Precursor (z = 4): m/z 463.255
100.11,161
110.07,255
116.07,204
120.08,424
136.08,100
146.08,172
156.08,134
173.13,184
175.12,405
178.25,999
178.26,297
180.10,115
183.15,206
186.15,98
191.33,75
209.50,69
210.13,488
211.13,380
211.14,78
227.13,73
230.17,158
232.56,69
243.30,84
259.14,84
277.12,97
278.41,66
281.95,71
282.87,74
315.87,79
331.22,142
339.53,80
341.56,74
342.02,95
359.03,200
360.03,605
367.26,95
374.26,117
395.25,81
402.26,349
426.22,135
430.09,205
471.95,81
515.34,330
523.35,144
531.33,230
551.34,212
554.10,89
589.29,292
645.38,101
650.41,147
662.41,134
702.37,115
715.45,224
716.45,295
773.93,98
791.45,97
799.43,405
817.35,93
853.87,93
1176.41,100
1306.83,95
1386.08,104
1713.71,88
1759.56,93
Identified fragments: 110.07 is imm(H), 120.08 is imm(F), 136.08 is imm(Y), 175.12 is y1, 230.17 is cleaved tag, 331.22 is b1, 374.26 is a2, 402.26 is b2, 426.22 is y4, 515.34 is b3, 589.29 is y5, 662.41 is b4, 702.37 is y6, 791.45 is b5, 799.43 is y7
Sequence: [TMT6plex]-TAIFEIM[Oxidation]PIYGGHR 0.99
Chemical formula: C82[13C]4H133N20[15N]O22S | Calculated mass: 1848.9759 Da | Protein match: Type II secretion system protein E (Dhaf_3555, B8FQB2) | Order taken from the database: I6-M7, G11-H13

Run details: The sample comes from Desulfitobacterium hafniense DCB-2. Sample conditions: strain: DCB-2; material: cells; extract: OFF-Gel peptide fraction; fraction: 10. Digestion: trypsin. MS/MS on Orbitrap Fusion Lumos, fragmentation by HCD.